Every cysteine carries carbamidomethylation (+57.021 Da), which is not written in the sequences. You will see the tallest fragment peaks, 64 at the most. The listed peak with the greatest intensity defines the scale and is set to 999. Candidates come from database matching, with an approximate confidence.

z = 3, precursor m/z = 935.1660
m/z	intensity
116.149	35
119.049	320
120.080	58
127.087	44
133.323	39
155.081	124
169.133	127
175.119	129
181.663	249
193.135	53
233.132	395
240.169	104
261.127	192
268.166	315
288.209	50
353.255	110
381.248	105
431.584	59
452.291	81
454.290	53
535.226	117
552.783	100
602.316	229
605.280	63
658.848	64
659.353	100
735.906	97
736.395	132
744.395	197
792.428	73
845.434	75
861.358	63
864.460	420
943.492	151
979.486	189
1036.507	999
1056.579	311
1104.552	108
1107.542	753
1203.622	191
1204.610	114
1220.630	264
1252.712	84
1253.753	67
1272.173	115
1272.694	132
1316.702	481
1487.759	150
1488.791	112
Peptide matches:
1. M(+15.99)LPAGDGHPVLVLPGLLAGDGSTW(+31.99)ILR, 35%
Observed mass: 2802.476 Da
Ion assignments:
116.149	35	?
119.049	320	?
120.080	58	?
127.087	44	PG-CO internal
133.323	39	?
155.081	124	PG internal
169.133	127	?
175.119	129	y(1)
181.663	249	?
193.135	53	?
233.132	395	a(2)
240.169	104	?
261.127	192	b(2)
268.166	315	LPG internal
288.209	50	?
353.255	110	?
381.248	105	LPGL internal
431.584	59	?
452.291	81	?
454.290	53	?
535.226	117	PAGDGH internal
552.783	100	b(11)^2
602.316	229	b(12)^2
605.280	63	?
658.848	64	b(13)^2
659.353	100	b(13)^2 13C
735.906	97	?
736.395	132	?
744.395	197	y(14)^2
792.428	73	b(16)^2
845.434	75	?
861.358	63	?
864.460	420	y(7)
943.492	151	?
979.486	189	y(8)
1036.507	999	y(9)
1056.579	311	?
1104.552	108	b(11)
1107.542	753	y(10)
1203.622	191	b(12)
1204.610	114	?
1220.630	264	y(11)
1252.712	84	b(13)-CH4SO
1253.753	67	?
1272.173	115	y(25)^2
1272.694	132	?
1316.702	481	b(13)
1487.759	150	?
1488.791	112	?

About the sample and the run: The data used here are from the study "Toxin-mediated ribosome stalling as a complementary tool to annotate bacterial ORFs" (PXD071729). Taxonomy: Mycobacterium tuberculosis H37Rv. The digest was prepared with trypsin. Run on Orbitrap Eclipse.